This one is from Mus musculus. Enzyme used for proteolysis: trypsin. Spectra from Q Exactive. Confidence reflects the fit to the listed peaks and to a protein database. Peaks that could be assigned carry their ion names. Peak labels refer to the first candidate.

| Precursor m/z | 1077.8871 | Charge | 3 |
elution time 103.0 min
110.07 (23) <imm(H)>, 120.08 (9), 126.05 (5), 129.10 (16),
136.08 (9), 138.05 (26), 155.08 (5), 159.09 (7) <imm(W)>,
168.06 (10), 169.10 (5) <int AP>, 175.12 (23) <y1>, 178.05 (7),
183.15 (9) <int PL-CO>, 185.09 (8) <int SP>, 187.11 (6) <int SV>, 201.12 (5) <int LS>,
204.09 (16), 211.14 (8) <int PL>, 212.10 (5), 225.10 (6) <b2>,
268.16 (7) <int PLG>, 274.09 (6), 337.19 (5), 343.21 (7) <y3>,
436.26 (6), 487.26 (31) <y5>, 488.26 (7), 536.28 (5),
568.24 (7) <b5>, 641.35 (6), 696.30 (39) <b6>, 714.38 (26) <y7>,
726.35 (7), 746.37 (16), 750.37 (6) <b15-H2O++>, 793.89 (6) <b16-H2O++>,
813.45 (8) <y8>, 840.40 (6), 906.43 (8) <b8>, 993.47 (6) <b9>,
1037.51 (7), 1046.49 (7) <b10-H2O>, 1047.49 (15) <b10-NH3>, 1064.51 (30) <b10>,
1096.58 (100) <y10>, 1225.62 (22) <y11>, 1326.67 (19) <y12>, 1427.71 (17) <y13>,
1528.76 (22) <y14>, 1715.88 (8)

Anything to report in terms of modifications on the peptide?
None to report.

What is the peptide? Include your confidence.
{"SHSQQQPLSAPLGSVSVTTTEPWVQVGSPAR": 0.99}

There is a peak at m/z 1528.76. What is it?
The peak at m/z 1528.76 is y14: the last 14 residues (TTTEPWVQVGSPAR), charge 1+.